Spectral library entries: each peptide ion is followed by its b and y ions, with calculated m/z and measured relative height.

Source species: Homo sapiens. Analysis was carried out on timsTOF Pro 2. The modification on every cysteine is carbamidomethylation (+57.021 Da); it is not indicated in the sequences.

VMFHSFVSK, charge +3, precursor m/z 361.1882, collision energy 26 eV
234.145 100 y2
333.213 63 y3
426.224 64 y7²⁺
480.282 44 y4
567.314 44 y5
704.373 61 y6
851.441 87 y7

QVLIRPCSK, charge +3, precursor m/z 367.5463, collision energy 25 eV
324.168 100 y5²⁺
380.710 48 y6²⁺
437.252 45 y7²⁺
477.763 35 b8²⁺
491.228 47 y4
647.329 41 y5
760.413 48 y6
873.497 11 y7
954.519 50 b8

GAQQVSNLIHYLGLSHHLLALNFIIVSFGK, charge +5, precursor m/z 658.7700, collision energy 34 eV
257.124 68 b3
385.183 40 b4
438.235 61 y4
537.303 100 y5
650.387 62 y6
717.940 8 y13²⁺
763.471 68 y7
786.469 51 y14²⁺
798.410 79 b8
859.952 42 b16²⁺
1024.583 55 y9
1041.566 54 b19²⁺
1077.084 50 b20²⁺
1190.648 70 b22²⁺
1211.617 8 b11

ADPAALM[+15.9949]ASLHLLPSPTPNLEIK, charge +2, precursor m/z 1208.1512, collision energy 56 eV
686.318 65 b7
713.419 38 y6
814.467 48 y7
911.520 79 y8
1094.530 27 b11
1095.604 39 y10
1207.614 26 b12
1208.688 100 y11
1458.832 38 y13

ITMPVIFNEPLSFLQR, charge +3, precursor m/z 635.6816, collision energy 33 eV
443.232 49 b4
542.301 20 b5
563.330 56 y4
650.362 100 y5
802.453 49 b7
860.499 40 y7
989.541 31 y8
1045.539 26 b9

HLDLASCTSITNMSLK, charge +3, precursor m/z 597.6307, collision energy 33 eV
251.150 94 b2
366.177 96 b3
479.261 83 b4
592.312 59 y5
637.330 100 b6
657.311 48 b12²⁺
693.360 92 y6
713.357 72 y13²⁺
797.361 20 b7
806.444 88 y7
822.890 96 b15²⁺
893.476 98 y8
994.524 44 y9

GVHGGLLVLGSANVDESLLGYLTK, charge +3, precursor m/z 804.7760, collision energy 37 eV
248.160 67 y2
351.178 29 b4
361.245 51 y3
408.199 32 b5
423.763 81 b9²⁺
495.790 56 b11²⁺
512.290 64 y9²⁺
521.283 41 b6
531.309 80 b12²⁺
581.329 62 y5
588.330 62 b13²⁺
634.367 75 b7
637.864 97 b14²⁺
676.359 52 y12²⁺
694.413 62 y6
695.378 69 b15²⁺
711.877 74 y13²⁺
733.436 50 b8
759.899 44 b16²⁺
807.497 38 y7
840.446 57 y16²⁺
846.520 51 b9
894.529 100 y8
903.541 6 b10
990.573 29 b11
1023.572 19 y9
1061.610 34 b12
1083.084 74 b22²⁺
1138.599 81 y10
1175.653 31 b13
1237.667 41 y11
1351.710 21 y12

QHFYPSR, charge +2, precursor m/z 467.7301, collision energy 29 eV
266.125 48 b2
359.204 76 y3
522.267 60 y4
669.336 100 y5
806.394 39 y6

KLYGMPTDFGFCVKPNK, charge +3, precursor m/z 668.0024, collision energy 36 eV
358.208 100 y3
373.205 56 y6²⁺
396.210 31 b7²⁺
405.250 86 b3
446.739 44 y7²⁺
453.723 30 b8²⁺
462.271 37 b4
475.250 56 y8²⁺
486.303 84 y4
548.784 29 y9²⁺
555.768 37 b10²⁺
585.372 86 y5
593.312 65 b5
606.298 29 y10²⁺
629.302 26 b11²⁺
656.821 38 y11²⁺
690.364 33 b6
705.348 97 y12²⁺
709.318 35 b12²⁺
745.403 54 y6
770.868 37 y13²⁺
791.412 34 b7
799.379 23 y14²⁺
880.910 79 y15²⁺
892.471 49 y7
906.439 93 b8
928.447 24 b16²⁺
937.452 52 y16²⁺
949.492 66 y8
1053.507 39 b9
1096.561 30 y9
1110.529 29 b10
1211.588 14 y10
1257.597 31 b11
1312.635 17 y11
1409.688 9 y12
1417.628 20 b12
1516.696 19 b13